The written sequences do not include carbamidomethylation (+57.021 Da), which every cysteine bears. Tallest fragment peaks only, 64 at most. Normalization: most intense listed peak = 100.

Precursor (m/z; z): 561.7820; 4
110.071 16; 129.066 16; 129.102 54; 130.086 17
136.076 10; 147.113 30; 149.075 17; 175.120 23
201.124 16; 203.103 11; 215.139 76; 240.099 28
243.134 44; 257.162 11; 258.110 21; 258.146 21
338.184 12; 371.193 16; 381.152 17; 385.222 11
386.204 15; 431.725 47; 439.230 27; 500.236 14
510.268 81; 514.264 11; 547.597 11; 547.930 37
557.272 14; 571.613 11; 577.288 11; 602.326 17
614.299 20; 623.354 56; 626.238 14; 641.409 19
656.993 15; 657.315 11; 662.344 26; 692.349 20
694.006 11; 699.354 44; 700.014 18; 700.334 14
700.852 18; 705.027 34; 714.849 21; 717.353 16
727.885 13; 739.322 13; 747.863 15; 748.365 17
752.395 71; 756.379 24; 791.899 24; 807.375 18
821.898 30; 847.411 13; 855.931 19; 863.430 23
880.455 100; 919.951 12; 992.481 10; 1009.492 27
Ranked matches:
1. MQEEVVRREEAAVDAQQQK	0.90
Precursor error: +1.1 ppm
Bonds covered: 8 of 18
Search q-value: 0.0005
Source protein: Plectin (PLEC, Q15149)
Position in protein: 1534-1552
Taxon: Homo sapiens
Marked peaks:
mz,ion
147.113,y1
602.326,y5
717.353,y6
510.268,y13 3+
662.344,y17 3+
705.027,y18 3+
714.849,b12 2+
821.898,b14 2+
657.315,b17 3+
129.102,y1-H2O
130.086,y1-NH3
257.162,y2-H2O
258.146,y2-NH3
385.222,y3-H2O
386.204,y3-NH3
514.264,y4-NH3
700.334,y6-NH3
756.379,y13-NH3 2+
371.193,internal EAAV

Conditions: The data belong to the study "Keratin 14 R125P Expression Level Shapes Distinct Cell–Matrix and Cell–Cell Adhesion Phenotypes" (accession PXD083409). Source species: Homo sapiens. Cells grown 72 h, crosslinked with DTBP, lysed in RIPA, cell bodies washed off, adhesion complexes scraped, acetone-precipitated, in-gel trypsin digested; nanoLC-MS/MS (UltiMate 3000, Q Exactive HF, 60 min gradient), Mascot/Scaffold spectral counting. The sample: material: integrin adhesion complexes from keratinocytes; time: 72 h culture; extract: DTBP-crosslinked integrin adhesion complex isolation, in-gel trypsin digestion. Digestion protease: trypsin. MS instrument: Q Exactive HF.